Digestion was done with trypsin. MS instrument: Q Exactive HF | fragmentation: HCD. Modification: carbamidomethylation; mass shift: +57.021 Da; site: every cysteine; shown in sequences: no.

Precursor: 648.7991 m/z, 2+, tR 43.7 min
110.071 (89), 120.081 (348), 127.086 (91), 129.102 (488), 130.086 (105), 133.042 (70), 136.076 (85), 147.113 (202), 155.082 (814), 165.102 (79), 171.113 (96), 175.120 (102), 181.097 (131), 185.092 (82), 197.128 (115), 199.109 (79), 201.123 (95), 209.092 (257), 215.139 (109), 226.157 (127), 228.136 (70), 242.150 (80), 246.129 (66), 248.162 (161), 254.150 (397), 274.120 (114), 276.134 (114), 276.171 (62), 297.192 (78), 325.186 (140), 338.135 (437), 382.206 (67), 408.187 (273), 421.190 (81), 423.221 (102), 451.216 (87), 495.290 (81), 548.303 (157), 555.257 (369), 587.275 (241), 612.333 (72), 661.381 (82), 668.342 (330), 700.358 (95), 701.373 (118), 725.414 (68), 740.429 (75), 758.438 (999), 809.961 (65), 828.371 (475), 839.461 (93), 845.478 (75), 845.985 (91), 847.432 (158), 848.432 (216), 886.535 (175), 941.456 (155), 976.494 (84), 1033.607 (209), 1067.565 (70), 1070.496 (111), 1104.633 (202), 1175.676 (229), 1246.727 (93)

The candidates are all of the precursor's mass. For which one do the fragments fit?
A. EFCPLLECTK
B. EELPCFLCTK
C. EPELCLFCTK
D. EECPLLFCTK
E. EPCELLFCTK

Selected: C, EPELCLFCTK.

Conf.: almost certain, 99%
Annotation: 120.081 [immonium F] | 129.102 [y1-H2O] | 130.086 [y1-NH3] | 133.042 [immonium C(cam)] | 147.113 [y1] | 199.109 [a2] | 209.092 [b2-H2O] | 248.162 [y2] | 338.135 [b3-H2O] | 408.187 [y3] | 421.190 [internal CLF] | 451.216 [b4-H2O] | 555.257 [y4] | 668.342 [y5] | 828.371 [y6] | 941.456 [y7] | 1070.496 [y8]